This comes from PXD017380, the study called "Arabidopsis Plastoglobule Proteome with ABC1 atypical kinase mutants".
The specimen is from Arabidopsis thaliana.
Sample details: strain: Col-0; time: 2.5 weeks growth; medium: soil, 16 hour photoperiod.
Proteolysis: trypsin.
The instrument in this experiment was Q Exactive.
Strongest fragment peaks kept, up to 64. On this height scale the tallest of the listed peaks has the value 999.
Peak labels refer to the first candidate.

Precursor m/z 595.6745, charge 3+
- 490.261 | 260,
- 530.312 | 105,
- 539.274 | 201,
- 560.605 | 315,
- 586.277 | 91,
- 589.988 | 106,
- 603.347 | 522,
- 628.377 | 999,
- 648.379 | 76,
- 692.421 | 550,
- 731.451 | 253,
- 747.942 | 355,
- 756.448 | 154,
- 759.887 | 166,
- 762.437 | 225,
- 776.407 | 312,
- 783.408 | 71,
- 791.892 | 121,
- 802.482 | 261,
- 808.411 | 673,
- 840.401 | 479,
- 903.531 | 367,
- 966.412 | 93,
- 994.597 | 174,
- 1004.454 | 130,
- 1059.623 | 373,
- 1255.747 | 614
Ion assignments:
y4	490.26
y10++	530.31
precursor-NH3+++	589.99
y5	603.35
y12++	628.38
b12++	648.38
y13++	692.42
y6	731.45
y14-NH3++	747.94
y14++	756.45
b14++	762.44
b7	783.41
y7	802.48
y8	903.53
y10	1059.62
y12	1255.75
Suggested sequence: SWQKPVGVTAKLIDSR, probability 99%
Share of listed intensity explained: 66%
Bond coverage: 11 of 15
Protein: PsbP domain-containing protein 3, chloroplastic (PPD3, Q9S720)
Protein positions: 166-181
Protein's organism: Arabidopsis thaliana
Neutral mass: 1784.002 Da
Order taken from the database: S1-W2, P5-V6, I13-D14, S15-R16